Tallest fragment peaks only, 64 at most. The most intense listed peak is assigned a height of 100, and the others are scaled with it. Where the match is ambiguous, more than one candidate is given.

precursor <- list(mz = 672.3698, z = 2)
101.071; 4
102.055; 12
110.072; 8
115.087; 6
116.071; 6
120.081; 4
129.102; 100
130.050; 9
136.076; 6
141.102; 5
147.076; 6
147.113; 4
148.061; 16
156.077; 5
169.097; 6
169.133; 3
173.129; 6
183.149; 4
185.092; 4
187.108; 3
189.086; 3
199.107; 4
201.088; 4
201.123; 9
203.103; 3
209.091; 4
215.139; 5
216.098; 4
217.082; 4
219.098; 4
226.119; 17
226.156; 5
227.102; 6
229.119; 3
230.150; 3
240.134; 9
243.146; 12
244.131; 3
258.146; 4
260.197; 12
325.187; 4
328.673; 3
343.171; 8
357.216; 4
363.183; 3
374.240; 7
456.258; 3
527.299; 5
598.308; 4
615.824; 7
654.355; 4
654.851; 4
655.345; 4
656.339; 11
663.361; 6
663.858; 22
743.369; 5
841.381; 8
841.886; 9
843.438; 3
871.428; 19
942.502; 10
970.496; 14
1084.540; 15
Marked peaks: y2 +KL (260.197); y3 +N (374.240); b3 +RAD (343.171); b4 +I (456.258); b5 +A (527.299); b6 +E (656.339); b6++ (328.673); b7 +S (743.369); b8 +Q (871.428); b9 +V (970.496); b10 +N (1084.540); y3-NH3 (357.216); b7-H2O++ (363.183); b11-NH3++ (598.308); a8 (843.438); a9 (942.502); p-H2O++ (663.361); p-NH3++ (663.858); immonium Q (101.071); immonium E (102.055)
Likeliest peptide: RADIAESQVNKL [very strong, 99%]
Modified residues: none; Formula: C56H98N18O20; Monoisotopic mass: 1342.7205 Da; Precursor mass error: +3.4 ppm; Bond coverage: 8 of 11; Neutral mass: 1342.725 Da; Stretches of unproven order: R1-D3, K11-L12

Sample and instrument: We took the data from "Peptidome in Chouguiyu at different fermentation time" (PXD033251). Origin (species): Siniperca chuatsi. The study profiles the peptidome of Chouguiyu, a traditional fermented mandarin fish, after 0, 4 and 8 days of fermentation, with three samples per time point. It aims to identify ACE inhibitory peptides, their precursor proteins, and the microbes whose proteases may form them. Recorded for this sample: material: fermented fish (Chouguiyu); treatment: spontaneous fermentation; time: 8 days fermentation; extract: peptide extract (0.01 M HCl, ethanol deproteinised). A protease was not used on the sample before the peptides were measured. Run on Q Exactive HF, fragmented with HCD.